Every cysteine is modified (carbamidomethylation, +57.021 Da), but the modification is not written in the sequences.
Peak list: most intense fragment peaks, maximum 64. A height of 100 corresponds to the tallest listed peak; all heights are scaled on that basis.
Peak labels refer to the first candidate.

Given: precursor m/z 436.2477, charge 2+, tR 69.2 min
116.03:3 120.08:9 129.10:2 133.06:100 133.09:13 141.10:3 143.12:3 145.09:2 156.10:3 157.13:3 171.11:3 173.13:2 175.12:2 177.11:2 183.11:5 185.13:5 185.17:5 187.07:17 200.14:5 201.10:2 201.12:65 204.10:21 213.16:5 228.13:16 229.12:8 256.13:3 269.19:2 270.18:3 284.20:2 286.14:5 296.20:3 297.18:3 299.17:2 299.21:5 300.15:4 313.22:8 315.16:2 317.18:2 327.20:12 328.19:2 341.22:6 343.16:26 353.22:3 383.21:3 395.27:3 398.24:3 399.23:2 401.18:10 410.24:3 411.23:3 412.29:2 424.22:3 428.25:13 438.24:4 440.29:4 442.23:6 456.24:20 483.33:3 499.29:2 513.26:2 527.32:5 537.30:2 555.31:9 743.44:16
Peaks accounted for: y(1)-17 (116.03), y(1) (133.06), int LG-28 (143.12), int LA-28 (157.13), int LG (171.11), int LA (185.13), int IV-28 (185.17), y(2)-17 (187.07), a(2) (201.12), y(2) (204.10), int IV (213.16), int LGG (228.13), b(2) (229.12), int GIV (270.18), int VLA (284.20), b(3) (286.14), y(3)-18 (299.17), y(3)-17 (300.15), a(4) (315.16), y(3) (317.18), int GGIV (327.20), int LGGI (341.22), b(4) (343.16), y(4)-18 (398.24), y(4)-17 (399.23), a(5) (428.25), b(5)-18 (438.24), b(5) (456.24), a(6) (527.32), b(6)-18 (537.30), b(6) (555.31)
Potential peptides:
  DLGGIVLAN: 99%
Chemical formula: C38H66N10O13 | Explained intensity: 73% | Backbone bonds with an ion: 7 of 8 | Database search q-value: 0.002 | Protein: Aconitate hydratase, mitochondrial (ACO2, Q99798) | Location: 438-446 | Measured neutral mass: 870.481 Da | Order not fixed by the main ion series: D1-L2

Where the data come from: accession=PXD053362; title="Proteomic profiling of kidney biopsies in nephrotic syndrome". Biological source: Homo sapiens. The sample: material: laser-microdissected kidney biopsy tissue (FFPE); clinical group: idiopathic nephrotic syndrome. Enzymatic digestion was performed using trypsin. Instrument: Orbitrap Exploris 480 (fragmentation by HCD).